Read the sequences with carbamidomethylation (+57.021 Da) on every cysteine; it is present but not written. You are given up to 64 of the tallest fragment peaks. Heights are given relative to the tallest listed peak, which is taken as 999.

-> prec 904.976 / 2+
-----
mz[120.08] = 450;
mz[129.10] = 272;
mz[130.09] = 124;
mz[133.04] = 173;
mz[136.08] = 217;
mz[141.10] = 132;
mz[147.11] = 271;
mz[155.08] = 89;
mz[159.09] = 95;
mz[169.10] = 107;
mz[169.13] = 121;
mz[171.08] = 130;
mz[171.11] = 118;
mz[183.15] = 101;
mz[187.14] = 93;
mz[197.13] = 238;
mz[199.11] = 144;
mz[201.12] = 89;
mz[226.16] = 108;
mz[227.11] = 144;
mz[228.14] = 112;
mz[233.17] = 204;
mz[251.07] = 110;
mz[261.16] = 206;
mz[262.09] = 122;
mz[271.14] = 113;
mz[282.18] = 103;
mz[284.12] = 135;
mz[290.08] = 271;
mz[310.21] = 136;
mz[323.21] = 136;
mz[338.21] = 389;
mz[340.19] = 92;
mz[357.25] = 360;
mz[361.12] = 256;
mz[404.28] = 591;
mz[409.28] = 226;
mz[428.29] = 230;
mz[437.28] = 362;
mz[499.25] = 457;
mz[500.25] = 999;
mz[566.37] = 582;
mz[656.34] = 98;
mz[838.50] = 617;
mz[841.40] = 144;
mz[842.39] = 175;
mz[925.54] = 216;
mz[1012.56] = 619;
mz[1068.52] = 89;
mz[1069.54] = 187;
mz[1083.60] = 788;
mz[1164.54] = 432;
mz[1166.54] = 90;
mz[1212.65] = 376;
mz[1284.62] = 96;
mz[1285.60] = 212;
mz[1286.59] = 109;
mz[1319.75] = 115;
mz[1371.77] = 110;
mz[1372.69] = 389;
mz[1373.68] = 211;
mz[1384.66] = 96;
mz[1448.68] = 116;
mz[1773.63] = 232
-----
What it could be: {"[-17.0265]-QLLVCEASSPALEAPIK": "very strong, 99%"}
Modifications: cyclisation to pyroglutamate on the N-terminus
Formula: C80H133N19O26S
Matched intensity: 41%
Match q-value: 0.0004
From protein: Nephrin (NPHS1, O60500)
Residues: 213-229
Order not fixed by the main ion series: Q1-L3, P10-E13, P15-I16
Ions assigned: 1083.60 = y11+, 1012.56 = y10+, 838.50 = y8+, 1372.69 = y13+, 338.21 = b3+, 1212.65 = y12+, 437.28 = b4+, 357.25 = y3+, 129.10 = y1-H2O+, 147.11 = y1+, 361.12 = internal-CEA, 197.13 = a2+, 428.29 = y4+, 409.28 = a4+, 925.54 = y9+, 133.04 = imm C(cam), 310.21 = a3+, 130.09 = y1-NH3+, 282.18 = internal-PAL

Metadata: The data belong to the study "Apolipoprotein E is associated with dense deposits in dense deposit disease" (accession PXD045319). Sample organism: Homo sapiens. The sample: material: laser-microdissected glomeruli (FFPE kidney biopsy). Cleavage enzyme: trypsin.